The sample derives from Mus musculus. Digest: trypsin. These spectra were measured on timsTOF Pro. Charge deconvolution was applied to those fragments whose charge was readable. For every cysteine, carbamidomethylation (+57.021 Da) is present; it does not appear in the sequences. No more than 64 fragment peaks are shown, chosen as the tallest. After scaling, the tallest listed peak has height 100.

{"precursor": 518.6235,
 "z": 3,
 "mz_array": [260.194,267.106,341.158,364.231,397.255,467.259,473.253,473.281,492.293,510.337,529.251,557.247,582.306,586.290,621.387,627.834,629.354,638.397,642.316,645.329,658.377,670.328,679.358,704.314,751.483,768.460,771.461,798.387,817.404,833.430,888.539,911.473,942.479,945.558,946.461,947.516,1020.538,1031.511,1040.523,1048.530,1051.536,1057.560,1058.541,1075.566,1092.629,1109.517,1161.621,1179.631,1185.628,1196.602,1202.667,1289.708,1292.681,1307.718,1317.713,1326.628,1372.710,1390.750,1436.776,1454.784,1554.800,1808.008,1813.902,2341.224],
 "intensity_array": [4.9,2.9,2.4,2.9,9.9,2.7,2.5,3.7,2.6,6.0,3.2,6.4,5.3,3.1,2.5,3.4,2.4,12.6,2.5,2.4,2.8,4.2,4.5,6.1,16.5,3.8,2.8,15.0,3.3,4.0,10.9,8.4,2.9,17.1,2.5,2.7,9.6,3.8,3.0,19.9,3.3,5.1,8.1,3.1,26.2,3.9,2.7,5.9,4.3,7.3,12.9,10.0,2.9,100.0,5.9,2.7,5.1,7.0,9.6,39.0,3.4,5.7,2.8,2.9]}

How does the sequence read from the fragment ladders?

Precursor m/z 518.6235 at 3+ works out to 1552.849 Da neutral mass.

y ions, from the C-terminus, starting at water plus a proton (19.018):
y2 260.194: +241.176 = a gap, perhaps K + L/I
y3 397.255: +137.061 = H
y4 510.337: +113.082 = L/I
y5 638.397: +128.060 = Q
y6 751.483: +113.086 = L/I
y7 888.539: +137.056 = H
y8 945.558: +57.019 = G
y9 1092.629: +147.071 = F
y11 1307.718: +215.089 = a gap, perhaps N + T, or Q + S
y12 1454.784: +147.066 = F
Gap from the last y ion to MH+: 99.07 = V

Putting the steps together: VF(215.089 Da)FGHLQLH(241.176 Da). This is not a full sequence. Leu and Ile weigh the same, so both are written L.

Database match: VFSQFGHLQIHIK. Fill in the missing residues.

SQ weighs 215.091, for the gap of 215.089.
IK weighs 241.179, for the gap of 241.176.
Peptide mass: 1552.851 Da (calculated).

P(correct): 0.99
Peak assignments: 260.194: y2, 364.231: internal-IHI, 397.255: y3, 473.281: y8 2+, 492.293: internal-HLQI, 510.337: y4, 638.397: y5, 751.483: y6, 888.539: y7, 945.558: y8, 1092.629: y9, 1289.708: y11-H2O, 1307.718: y11, 1436.776: y12-H2O, 1454.784: y12